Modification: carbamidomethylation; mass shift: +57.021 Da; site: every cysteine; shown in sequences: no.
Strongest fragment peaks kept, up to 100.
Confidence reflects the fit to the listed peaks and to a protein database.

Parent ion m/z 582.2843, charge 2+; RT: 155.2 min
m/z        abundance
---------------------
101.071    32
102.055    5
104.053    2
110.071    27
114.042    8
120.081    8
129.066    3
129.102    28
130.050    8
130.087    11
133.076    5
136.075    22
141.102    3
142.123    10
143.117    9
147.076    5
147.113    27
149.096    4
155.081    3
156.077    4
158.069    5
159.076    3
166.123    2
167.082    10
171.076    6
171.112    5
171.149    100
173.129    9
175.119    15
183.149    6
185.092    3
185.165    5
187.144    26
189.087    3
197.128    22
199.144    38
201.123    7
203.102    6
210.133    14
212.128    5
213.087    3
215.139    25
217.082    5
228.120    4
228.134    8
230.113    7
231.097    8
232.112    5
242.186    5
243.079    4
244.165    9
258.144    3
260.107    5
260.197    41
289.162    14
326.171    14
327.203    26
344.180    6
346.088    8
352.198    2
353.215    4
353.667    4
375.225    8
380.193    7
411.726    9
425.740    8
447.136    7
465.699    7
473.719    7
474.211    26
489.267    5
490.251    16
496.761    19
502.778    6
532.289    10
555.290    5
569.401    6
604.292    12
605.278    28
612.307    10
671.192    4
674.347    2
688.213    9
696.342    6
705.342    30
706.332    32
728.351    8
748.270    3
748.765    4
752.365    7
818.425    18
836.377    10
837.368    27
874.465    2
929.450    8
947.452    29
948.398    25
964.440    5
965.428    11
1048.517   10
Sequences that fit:
1) VVQMTN[Deamidated]DDIK (firm, 99%)
Monoisotopic mass: 1162.5540 Da
Share of listed intensity explained: 43%
Bond coverage: 8 of 9
Protein match: Ephrin type-A receptor 2 (EPHA2, P29317)
Protein's organism: Homo sapiens
Measured neutral mass: 1162.554 Da
Order taken from the database: none
Identified fragments: 101.071 [imm(Q)] | 104.053 [imm(M)] | 129.102 [y1-H2O] | 130.087 [y1-NH3] | 147.113 [y1] | 171.149 [a2] | 199.144 [b2] | 242.186 [y2-H2O] | 260.197 [y2] | 327.203 [b3] | 346.088 [internal N[Deamidated]DD] | 353.667 [y6++] | 375.225 [y3] | 447.136 [internal TN[Deamidated]DD] | 474.211 [y8-H2O++] | 490.251 [y4] | 605.278 [y5] | 706.332 [y6] | 837.368 [y7] | 948.398 [y8-NH3] | 965.428 [y8]

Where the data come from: The sample originates from Homo sapiens. Digested with trypsin. How were the ions fragmented? By HCD.